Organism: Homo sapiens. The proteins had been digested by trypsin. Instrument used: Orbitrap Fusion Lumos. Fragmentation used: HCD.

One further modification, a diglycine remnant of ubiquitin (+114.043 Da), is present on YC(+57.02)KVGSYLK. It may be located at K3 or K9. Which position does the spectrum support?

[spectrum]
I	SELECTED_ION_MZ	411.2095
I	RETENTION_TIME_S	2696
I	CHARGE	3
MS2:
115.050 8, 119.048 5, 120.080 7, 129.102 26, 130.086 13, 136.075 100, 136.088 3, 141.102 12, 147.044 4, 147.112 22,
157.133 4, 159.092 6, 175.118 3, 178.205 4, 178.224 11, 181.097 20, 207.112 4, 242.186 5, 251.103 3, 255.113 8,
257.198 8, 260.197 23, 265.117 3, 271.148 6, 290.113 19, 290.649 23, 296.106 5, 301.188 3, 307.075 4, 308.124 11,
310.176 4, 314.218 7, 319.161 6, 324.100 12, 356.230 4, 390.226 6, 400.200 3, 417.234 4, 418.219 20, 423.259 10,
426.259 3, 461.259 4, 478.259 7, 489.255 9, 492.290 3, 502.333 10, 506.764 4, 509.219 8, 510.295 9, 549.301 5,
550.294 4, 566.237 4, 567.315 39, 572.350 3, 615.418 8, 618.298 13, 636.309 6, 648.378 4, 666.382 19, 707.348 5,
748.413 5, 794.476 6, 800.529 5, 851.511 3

Supporting ion data: y1 at 147.112, y2 at 260.197 and y5 at 567.315. Fit: K3, not K9. The peptide is YC(+57.02)K(+114.04)VGSYLK; the site is K3.

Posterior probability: 0.99
Fragment ions:
  129.102 y1-H2O
  130.086 y1-NH3
  136.075 immonium Y
  147.112 y1
  242.186 y2-H2O
  251.103 internal-SY
  260.197 y2
  290.113 internal-GSY-H2O
  296.106 a2
  308.124 internal-GSY
  324.100 b2
  423.259 y3
  510.295 y4
  549.301 y5-H2O
  550.294 y5-NH3
  566.237 b3
  567.315 y5
  648.378 y6-H2O
  666.382 y6